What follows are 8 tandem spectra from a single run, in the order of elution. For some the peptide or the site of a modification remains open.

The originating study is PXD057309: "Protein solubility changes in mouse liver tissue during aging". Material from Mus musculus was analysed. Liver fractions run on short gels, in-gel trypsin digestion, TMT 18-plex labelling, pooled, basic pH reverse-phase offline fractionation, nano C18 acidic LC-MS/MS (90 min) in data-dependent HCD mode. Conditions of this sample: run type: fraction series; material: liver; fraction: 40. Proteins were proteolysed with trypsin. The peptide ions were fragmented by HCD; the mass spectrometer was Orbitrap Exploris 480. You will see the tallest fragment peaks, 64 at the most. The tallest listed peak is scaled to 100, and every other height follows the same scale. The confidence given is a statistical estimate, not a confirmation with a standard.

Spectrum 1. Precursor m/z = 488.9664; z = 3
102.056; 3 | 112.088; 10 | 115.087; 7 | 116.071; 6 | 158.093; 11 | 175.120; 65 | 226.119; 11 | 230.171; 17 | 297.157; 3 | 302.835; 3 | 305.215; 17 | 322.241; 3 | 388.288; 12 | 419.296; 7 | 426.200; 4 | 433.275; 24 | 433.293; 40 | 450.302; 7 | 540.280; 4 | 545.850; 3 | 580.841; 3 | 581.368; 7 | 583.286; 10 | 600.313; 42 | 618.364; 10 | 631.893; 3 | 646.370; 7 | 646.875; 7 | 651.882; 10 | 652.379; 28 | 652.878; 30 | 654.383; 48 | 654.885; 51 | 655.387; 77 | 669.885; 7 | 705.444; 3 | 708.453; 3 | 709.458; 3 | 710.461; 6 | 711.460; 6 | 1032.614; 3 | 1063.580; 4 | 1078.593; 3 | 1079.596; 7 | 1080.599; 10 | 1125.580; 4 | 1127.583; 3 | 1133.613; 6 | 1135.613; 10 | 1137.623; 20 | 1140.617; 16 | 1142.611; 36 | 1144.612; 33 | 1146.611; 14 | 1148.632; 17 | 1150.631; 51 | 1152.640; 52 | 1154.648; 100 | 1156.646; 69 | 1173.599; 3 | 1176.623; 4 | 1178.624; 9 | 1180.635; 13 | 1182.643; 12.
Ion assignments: 175.120 y1, 600.313 y5, 1032.614 y6, 433.275 b1, 433.293 b2^2, 545.850 b4^2, 581.368 b5^2, 158.093 y1-NH3, 583.286 y5-NH3, 102.056 imm. E, 112.088 imm. R-NH3, 305.215 tag ion
Possible sequences: {"(tmtpro)-QK(tmtpro)PQAER": "high"}
Calculated mass: 1463.8706 Da | Precursor error: +4.6 ppm | Backbone bonds with an ion: 5 of 6 | Neutral mass: 1463.877 Da | Order not fixed by the main ion series: P3-Q4

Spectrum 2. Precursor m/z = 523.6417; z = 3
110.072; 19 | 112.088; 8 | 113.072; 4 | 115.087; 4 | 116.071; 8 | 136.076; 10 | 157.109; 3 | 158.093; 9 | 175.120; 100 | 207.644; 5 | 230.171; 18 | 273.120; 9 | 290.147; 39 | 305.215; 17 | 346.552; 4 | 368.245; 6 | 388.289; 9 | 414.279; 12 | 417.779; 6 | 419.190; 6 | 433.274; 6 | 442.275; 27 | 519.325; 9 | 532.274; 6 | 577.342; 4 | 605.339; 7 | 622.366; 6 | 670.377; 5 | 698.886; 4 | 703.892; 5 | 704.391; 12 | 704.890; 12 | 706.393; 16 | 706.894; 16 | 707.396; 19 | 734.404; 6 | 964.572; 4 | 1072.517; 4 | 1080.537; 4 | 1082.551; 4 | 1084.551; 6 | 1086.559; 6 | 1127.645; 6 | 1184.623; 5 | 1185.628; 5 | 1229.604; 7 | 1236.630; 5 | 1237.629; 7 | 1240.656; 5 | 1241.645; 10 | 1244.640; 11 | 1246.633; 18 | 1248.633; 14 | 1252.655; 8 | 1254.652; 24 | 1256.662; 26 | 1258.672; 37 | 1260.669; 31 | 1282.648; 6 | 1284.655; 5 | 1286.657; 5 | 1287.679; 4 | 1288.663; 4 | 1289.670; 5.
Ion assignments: 175.120 y1, 290.147 y2, 419.190 y3, 532.274 y4, 964.572 y5, 1127.645 y6, 442.275 b1, 605.339 b2, 519.325 b3^2, 157.109 y1-H2O, 158.093 y1-NH3, 273.120 y2-NH3, 414.279 a1, 577.342 a2, 110.072 imm. H, 112.088 imm. R-NH3, 136.076 imm. Y, 305.215 tag ion
Possible sequences: {"(tmtpro)-HYK(tmtpro)IEDR": "high"}
Calculated mass: 1567.8968 Da | Precursor error: +4.1 ppm | Backbone bonds with an ion: 6 of 6 | Neutral mass: 1567.903 Da | Order not fixed by the main ion series: none

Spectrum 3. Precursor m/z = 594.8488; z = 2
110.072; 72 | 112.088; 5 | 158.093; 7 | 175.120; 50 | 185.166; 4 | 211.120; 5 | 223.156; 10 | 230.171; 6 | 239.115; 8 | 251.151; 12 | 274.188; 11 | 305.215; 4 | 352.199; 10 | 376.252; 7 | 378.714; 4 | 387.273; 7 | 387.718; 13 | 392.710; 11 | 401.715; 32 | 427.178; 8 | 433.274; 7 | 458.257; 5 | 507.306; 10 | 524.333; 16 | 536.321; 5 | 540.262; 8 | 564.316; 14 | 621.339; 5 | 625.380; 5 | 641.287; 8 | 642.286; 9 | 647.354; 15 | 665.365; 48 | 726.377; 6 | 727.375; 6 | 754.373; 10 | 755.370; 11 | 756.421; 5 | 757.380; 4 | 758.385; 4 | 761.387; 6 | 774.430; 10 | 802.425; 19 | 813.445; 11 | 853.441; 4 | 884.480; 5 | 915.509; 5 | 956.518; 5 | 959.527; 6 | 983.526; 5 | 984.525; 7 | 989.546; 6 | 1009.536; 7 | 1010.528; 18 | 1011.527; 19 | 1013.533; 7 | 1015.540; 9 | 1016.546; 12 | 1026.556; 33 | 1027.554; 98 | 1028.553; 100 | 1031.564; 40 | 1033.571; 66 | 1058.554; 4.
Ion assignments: 175.120 y1, 274.188 y2, 387.273 y3, 524.333 y4, 625.380 y5, 756.421 y6, 378.714 y6^2, 813.445 y7, 376.252 b1, 433.274 b2, 564.316 b3, 665.365 b4, 802.425 b5, 401.715 b5^2, 915.509 b6, 458.257 b6^2, 158.093 y1-NH3, 507.306 y4-NH3, 647.354 b4-H2O, 392.710 b5-H2O^2, 536.321 a3, 774.430 a5, 352.199 int(THI), 427.178 int(GMTH), 110.072 imm. H, 112.088 imm. R-NH3, 305.215 tag ion
Possible sequences: {"(tmtpro)-AGMTHIVR": "high"}
Calculated mass: 1187.6770 Da | Precursor error: +5.1 ppm | Backbone bonds with an ion: 7 of 7 | Neutral mass: 1187.683 Da | Order not fixed by the main ion series: none

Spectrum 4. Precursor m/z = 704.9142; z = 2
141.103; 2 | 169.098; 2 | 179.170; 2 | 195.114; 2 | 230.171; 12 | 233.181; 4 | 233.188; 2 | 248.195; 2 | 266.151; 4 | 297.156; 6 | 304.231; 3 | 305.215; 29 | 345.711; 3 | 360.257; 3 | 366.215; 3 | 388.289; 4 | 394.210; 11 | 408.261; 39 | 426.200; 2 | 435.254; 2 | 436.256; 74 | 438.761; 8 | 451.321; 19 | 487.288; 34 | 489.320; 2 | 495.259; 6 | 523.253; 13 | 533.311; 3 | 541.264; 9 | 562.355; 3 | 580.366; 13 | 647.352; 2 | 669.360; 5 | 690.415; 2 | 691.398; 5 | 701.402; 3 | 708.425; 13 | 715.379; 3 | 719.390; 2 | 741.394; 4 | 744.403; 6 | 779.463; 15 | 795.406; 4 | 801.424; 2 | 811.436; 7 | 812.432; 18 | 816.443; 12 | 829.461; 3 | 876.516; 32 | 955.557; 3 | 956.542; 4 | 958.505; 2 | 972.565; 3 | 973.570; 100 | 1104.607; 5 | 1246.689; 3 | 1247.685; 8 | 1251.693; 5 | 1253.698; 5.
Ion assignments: 451.321 y1, 580.366 y2, 708.425 y3, 779.463 y4, 876.516 y5, 438.761 y5^2, 973.570 y6, 487.288 y6^2, 436.256 b1, 533.311 b2, 701.402 b4, 829.461 b5, 958.505 b6, 562.355 y2-H2O, 690.415 y3-H2O, 691.398 y3-NH3, 955.557 y6-H2O, 956.542 y6-NH3, 812.432 b5-NH3, 408.261 a1, 141.103 int(PA-CO), 169.098 int(PA), 195.114 int(PP), 266.151 int(PPA), 297.156 int(PAQ), 394.210 int(PPAQ), 426.200 int(PAQE), 523.253 int(PPAQE), 305.215 tag ion
Possible sequences: {"(tmtpro)-MPPAQEK(tmtpro)": "high"}
Calculated mass: 1407.8041 Da | Precursor error: +6.9 ppm | Backbone bonds with an ion: 6 of 6 | Neutral mass: 1407.814 Da | Order not fixed by the main ion series: none

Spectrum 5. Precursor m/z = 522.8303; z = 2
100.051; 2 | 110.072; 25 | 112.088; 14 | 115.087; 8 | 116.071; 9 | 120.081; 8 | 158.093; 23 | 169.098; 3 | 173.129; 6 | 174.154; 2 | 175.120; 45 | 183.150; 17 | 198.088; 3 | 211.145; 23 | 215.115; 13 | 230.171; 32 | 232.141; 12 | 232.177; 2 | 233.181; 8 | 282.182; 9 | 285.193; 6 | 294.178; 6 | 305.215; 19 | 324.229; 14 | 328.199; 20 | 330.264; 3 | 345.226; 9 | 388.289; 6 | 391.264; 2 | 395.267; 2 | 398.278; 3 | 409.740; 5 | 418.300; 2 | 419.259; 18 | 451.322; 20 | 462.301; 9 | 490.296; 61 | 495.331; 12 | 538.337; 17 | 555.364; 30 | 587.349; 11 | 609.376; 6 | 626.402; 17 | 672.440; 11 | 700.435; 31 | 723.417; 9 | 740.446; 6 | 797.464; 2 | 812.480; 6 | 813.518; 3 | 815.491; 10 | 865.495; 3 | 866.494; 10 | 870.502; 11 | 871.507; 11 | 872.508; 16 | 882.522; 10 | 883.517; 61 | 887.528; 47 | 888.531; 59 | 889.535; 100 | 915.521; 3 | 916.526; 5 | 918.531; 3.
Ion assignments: 175.120 y1, 232.141 y2, 345.226 y3, 555.364 y5, 626.402 y6, 419.259 b1, 490.296 b2, 587.349 b3, 700.435 b4, 813.518 b5, 158.093 y1-NH3, 215.115 y2-NH3, 328.199 y3-NH3, 538.337 y5-NH3, 609.376 y6-NH3, 391.264 a1, 462.301 a2, 672.440 a4, 282.182 int(API), 324.229 int(PIL), 395.267 int(APIL), 112.088 imm. R-NH3, 305.215 tag ion
Possible sequences: {"(tmtpro)-NAPILGR": "high"}
Calculated mass: 1043.6412 Da | Precursor error: +4.6 ppm | Backbone bonds with an ion: 6 of 6 | Neutral mass: 1043.646 Da | Order not fixed by the main ion series: none

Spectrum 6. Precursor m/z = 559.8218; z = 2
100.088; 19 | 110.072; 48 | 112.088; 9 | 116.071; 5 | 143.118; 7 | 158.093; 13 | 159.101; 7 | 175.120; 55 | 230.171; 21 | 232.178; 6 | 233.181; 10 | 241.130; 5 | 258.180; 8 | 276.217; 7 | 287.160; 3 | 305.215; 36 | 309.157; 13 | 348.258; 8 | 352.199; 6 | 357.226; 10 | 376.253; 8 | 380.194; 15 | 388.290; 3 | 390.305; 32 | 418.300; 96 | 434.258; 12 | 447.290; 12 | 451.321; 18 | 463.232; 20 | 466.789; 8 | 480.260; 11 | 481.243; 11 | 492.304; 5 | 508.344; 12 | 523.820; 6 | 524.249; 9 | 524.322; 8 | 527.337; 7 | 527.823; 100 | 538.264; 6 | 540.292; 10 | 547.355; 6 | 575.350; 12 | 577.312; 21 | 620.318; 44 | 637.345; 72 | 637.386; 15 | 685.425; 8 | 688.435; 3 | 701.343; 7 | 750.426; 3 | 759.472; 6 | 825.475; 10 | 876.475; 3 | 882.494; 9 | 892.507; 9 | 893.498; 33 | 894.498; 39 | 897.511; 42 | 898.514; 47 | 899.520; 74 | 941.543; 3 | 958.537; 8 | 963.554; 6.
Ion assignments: 175.120 y1, 701.343 y6, 418.300 b1, 158.093 y1-NH3, 540.292 y5-CH4SO, 637.345 y6-CH4SO, 390.305 a1, 527.823 precursor-CH4SO^2, 112.088 imm. R-NH3, 305.215 tag ion
Possible sequences: {"(tmtpro)-LPPNAM(ox)R": "medium"}
Neutral mass: 1117.629 Da

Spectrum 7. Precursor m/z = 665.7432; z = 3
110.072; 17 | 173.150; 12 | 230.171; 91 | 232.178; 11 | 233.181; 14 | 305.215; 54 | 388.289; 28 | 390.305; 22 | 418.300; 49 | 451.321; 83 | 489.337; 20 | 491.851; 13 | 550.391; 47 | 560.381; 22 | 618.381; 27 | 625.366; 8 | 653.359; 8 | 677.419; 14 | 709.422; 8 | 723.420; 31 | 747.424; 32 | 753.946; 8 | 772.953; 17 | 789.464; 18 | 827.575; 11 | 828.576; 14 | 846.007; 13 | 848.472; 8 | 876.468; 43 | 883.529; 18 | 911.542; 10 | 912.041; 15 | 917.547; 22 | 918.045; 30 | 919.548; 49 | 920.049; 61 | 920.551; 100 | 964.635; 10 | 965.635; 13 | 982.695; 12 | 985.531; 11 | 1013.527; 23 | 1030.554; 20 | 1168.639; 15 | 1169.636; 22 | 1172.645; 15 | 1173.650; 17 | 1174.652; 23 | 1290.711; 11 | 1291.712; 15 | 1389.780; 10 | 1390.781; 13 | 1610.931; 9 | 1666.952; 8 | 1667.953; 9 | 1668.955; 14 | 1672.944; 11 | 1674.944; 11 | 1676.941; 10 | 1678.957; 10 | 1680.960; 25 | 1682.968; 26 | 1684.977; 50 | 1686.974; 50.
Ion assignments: 451.321 y1, 550.391 y2, 982.695 y3, 491.851 y3^2, 560.381 y4^2, 753.946 y7^2, 789.464 y8^2, 418.300 b1, 489.337 b2, 618.381 b3, 747.424 b4, 876.468 b5, 1013.527 b6, 723.420 b7^2, 772.953 b8^2, 390.305 a1, 848.472 a5, 985.531 a6, 110.072 imm. H, 305.215 tag ion
Possible sequences: {"(tmtpro)-LAEEEHK(tmtpro)VK(tmtpro)": "high"}
Calculated mass: 1994.1982 Da | Precursor error: +4.8 ppm | Backbone bonds with an ion: 8 of 8 | Neutral mass: 1994.208 Da | Order not fixed by the main ion series: none

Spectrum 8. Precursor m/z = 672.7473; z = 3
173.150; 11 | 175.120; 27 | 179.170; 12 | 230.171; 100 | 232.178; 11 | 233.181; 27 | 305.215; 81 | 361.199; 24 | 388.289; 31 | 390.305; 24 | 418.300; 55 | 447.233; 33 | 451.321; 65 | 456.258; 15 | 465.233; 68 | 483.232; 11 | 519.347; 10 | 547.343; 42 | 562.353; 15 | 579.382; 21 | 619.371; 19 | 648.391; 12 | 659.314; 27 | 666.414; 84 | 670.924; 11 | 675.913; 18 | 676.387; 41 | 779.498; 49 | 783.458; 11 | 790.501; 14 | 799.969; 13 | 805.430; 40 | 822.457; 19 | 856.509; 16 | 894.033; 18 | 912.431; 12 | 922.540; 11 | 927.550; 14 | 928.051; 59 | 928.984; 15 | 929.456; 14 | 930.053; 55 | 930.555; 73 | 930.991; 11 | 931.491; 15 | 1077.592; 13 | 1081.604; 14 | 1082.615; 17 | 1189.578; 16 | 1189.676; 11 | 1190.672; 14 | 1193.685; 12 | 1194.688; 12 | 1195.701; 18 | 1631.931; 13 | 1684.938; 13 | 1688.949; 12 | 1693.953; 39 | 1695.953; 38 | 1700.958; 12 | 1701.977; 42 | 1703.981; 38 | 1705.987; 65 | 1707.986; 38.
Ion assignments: 451.321 y1, 579.382 y2, 666.414 y3, 779.498 y4, 670.924 y6^2, 799.969 y8^2, 418.300 b1, 547.343 b2, 676.387 b3, 805.430 b4, 619.371 b5^2, 675.913 b6^2, 783.458 b8^2, 562.353 y2-NH3, 390.305 a1, 519.347 a2, 648.391 a3, 305.215 tag ion
Possible sequences: {"(tmtpro)-LEEEK(tmtpro)LSQK(tmtpro)": "high"}
Calculated mass: 2015.2084 Da | Precursor error: +5.8 ppm | Backbone bonds with an ion: 8 of 8 | Neutral mass: 2015.220 Da | Order not fixed by the main ion series: none